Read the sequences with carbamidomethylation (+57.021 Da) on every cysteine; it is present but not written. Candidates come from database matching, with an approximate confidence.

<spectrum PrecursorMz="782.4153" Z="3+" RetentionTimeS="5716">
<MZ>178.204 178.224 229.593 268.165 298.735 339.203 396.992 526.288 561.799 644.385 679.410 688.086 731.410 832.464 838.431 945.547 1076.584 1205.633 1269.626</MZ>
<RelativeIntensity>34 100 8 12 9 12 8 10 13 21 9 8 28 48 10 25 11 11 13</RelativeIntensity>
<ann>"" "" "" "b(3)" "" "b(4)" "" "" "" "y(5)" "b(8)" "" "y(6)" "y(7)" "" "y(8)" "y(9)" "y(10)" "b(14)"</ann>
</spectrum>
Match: APVAIGVAAMSTAEMLTSGLK[GG]GR
Match probability: 0.90
Mods: a diglycine remnant of ubiquitin on K21
Theoretical neutral mass: 2344.2243 Da
Explained intensity: 49%
Source protein: Eukaryotic translation initiation factor 2D (EIF2D, P41214)
Species: Homo sapiens
Measured neutral mass: 2344.224 Da

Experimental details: Sample origin: Homo sapiens. Experimental condition: strain: HEK293T; material: cells; genotype: mysterin RING finger and RZ finger mutant (H4014N/H4509A) overexpression; extract: K-ε-GG ubiquitin remnant peptide enrichment. Digestion: trypsin. Run on Orbitrap Fusion Lumos, fragmented with HCD.